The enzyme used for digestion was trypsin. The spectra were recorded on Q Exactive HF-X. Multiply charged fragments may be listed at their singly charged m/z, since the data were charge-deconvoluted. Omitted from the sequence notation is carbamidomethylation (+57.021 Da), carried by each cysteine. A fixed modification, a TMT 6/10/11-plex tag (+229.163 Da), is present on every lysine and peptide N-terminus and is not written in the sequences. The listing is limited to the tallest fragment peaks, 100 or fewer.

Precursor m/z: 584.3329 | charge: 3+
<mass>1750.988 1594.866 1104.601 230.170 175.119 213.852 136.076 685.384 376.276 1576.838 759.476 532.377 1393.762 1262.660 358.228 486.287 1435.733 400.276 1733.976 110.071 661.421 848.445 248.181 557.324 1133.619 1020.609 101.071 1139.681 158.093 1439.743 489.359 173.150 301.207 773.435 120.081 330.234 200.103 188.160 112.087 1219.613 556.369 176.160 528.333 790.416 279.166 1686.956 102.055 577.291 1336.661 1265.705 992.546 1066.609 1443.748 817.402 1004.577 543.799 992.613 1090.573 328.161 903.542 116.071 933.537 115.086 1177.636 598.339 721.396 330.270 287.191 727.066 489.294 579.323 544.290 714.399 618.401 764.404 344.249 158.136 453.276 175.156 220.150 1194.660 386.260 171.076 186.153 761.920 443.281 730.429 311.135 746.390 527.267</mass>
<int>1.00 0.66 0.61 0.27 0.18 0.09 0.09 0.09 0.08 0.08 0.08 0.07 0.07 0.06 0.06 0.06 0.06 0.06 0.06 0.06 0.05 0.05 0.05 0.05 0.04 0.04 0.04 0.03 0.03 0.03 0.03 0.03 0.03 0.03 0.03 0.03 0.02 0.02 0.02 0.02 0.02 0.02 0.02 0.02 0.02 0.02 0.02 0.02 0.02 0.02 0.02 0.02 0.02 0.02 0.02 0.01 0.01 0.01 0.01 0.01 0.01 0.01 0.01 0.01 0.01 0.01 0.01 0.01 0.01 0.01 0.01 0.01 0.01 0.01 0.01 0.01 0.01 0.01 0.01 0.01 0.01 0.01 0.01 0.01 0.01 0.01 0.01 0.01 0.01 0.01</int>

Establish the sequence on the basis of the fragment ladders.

Neutral precursor mass: 1749.977 Da, from m/z 584.3329 at charge 3+.

y ladder (C-terminus first), start = water + proton (19.018):
y1 175.119: +156.101 = R
y2 532.377: +357.258 = K(+229.16)
y3 661.421: +129.044 = E
y5 903.542: +242.121 = a gap (could be E + L/I, or N + Q, in either order)
y6 1066.609: +163.067 = Y
y7 1194.660: +128.051 = Q
y8 1265.705: +71.045 = A
y9 1393.762: +128.057 = Q
Between the last y ion and the whole peptide (MH+): 357.22 = Q with the terminal +229.16

Take a proton (1.007) as the start and read the b series from the N-terminus:
b1 358.228: +357.221 = Q with the terminal +229.16
b2 486.287: +128.059 = Q
b3 557.324: +71.037 = A
b4 685.384: +128.060 = Q
b5 848.445: +163.061 = Y
b7 1090.573: +242.128 = a gap (could be E + L/I, in either order)
b8 1219.613: +129.040 = E
Beyond the last b ion, up to the whole peptide (MH+, less water): 513.36 = a gap (could be K(+229.16) + R, in either order)

Together the steps give QQAQY[gap 242.128]EKR, with each open stretch written as its mass.

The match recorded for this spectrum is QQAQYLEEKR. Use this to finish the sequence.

LE accounts for the 242.128 gap (calc. 242.127).
Its calculated mass is 1749.978 Da, and the precursor gives 1749.977.

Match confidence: 99%
Assignments: 101.071: imm Q | 102.055: imm E | 112.087: imm R-NH3 | 136.076: imm Y | 158.093: y1-NH3 | 175.119: y1 | 230.170: intact tag | 330.234: a1 | 358.228: b1 | 486.287: b2 | 532.377: y2 | 557.324: b3 | 661.421: y3 | 685.384: b4 | 773.435: y4-NH3 | 848.445: b5 | 903.542: y5 | 1066.609: y6 | 1090.573: b7 | 1177.636: y7-NH3 | 1194.660: y7 | 1219.613: b8 | 1265.705: y8 | 1393.762: y9 | 1750.988: prec